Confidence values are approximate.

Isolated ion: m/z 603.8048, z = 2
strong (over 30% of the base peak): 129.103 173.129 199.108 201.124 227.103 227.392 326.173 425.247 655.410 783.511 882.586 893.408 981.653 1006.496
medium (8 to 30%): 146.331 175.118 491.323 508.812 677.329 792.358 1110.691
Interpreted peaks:
| m/z | ion |
|---|---|
| 173.129 | a2 |
| 175.118 | y1 |
| 201.124 | b2 |
| 677.329 | y5 |
| 792.358 | y6 |
| 893.408 | y7 |
| 1006.496 | y8 |
Peptide: SLLTDEMIER
Chance of being right: 99%
Other contenders: none found
Formula: C50H87N13O19S | Share of listed intensity explained: 30% | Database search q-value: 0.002 | Source protein: Penicillin-binding protein 2a activator MacP (macP, A0A0H2ZNG3) | Species: Streptococcus pneumoniae | Neutral mass: 1205.595 Da | Residues whose order the peaks leave open: S1-L2, E6-E9

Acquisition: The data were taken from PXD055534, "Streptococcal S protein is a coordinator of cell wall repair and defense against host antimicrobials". Species sampled: Streptococcus pneumoniae D39. Sample conditions: strain: D39; material: cell lysate; medium: C+Y medium; time: exponential phase (OD600 0.2); extract: GFP-Trap pull-down. Digestion protease: trypsin. MS used: Orbitrap Exploris 480.